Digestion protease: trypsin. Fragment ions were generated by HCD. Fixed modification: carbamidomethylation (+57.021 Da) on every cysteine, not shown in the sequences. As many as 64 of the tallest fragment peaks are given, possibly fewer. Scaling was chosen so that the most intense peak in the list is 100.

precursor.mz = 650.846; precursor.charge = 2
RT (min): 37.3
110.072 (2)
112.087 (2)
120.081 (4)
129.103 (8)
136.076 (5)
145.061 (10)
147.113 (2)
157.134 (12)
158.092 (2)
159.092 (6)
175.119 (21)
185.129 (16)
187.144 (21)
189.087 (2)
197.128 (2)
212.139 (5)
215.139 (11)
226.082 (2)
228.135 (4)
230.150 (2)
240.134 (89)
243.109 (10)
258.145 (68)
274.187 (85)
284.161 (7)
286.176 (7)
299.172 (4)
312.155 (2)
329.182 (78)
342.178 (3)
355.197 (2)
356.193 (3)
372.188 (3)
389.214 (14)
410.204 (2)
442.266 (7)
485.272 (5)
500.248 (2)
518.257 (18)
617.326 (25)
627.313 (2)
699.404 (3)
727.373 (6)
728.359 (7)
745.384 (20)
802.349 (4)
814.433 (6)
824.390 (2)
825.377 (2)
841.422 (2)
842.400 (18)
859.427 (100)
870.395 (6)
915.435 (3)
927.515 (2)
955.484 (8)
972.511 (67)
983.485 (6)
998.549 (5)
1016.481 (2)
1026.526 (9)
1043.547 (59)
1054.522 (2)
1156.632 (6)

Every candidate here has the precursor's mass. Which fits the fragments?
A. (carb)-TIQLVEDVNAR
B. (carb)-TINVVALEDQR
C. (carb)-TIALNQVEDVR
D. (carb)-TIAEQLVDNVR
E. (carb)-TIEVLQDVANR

Candidate C.

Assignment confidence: 0.90
Labelled peaks: 112.087 -> Imm-R-NH3 | 145.061 -> b1 | 157.134 -> IA-CO internal | 158.092 -> y1-NH3 | 175.119 -> y1 | 185.129 -> IA internal | 228.135 -> LN internal | 230.150 -> a2 | 240.134 -> b2-H2O | 243.109 -> NQ internal | 258.145 -> b2 | 274.187 -> y2 | 299.172 -> ALN internal | 329.182 -> b3 | 342.178 -> NQV internal | 356.193 -> LNQ internal | 372.188 -> y3-NH3 | 389.214 -> y3 | 442.266 -> b4 | 500.248 -> y4-H2O | 518.257 -> y4 | 617.326 -> y5 | 727.373 -> y6-H2O | 728.359 -> y6-NH3 | 745.384 -> y6 | 841.422 -> y7-H2O | 842.400 -> y7-NH3 | 859.427 -> y7 | 955.484 -> y8-NH3 | 972.511 -> y8 | 1026.526 -> y9-NH3 | 1043.547 -> y9 | 1156.632 -> y10